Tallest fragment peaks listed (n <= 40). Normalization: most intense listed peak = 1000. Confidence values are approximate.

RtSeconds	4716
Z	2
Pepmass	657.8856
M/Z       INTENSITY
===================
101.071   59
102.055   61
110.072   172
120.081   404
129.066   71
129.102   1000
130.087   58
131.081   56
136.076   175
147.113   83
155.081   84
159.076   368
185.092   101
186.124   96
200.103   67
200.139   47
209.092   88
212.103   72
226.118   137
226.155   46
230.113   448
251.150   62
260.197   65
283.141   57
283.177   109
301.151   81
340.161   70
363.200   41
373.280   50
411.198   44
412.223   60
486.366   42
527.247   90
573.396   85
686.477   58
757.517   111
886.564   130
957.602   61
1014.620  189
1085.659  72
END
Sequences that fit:
1. TGAAGAEALSLLLK	99%
PTMs: none
Molecular formula: C58H103N15O19
Mass error: +0.9 ppm
Explained intensity: 67%
Bonds covered: 12 of 13
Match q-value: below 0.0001
Residues whose order the peaks leave open: T1-G2
Explained peaks:
y1-H2O 129.102
b3 230.113
b2 159.076
y10 1014.620
y8 886.564
y7 757.517
y5 573.396
y1 147.113
b4 301.151
b3-H2O 212.103
y11 1085.659
internal GA 129.066
b5-H2O 340.161
internal GAA 200.103
y2 260.197
imm E 102.055
y9 957.602
internal GA-CO 101.071
y6 686.477
y1-NH3 130.087
b4-H2O 283.141
a2 131.081
y3 373.280
b6-H2O 411.198
y4 486.366

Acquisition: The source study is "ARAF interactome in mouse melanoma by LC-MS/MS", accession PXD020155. The sample material stems from Mus musculus. Sample details: strain: NRAS-mutated mouse melanoma cells; material: cultured melanoma cells; medium: HAM F-12 with 10% fetal bovine serum; extract: anti-ARAF immunoprecipitation, on-bead tryptic digest. Protease used: trypsin. Instrument: Q Exactive HF-X; fragmentation: HCD.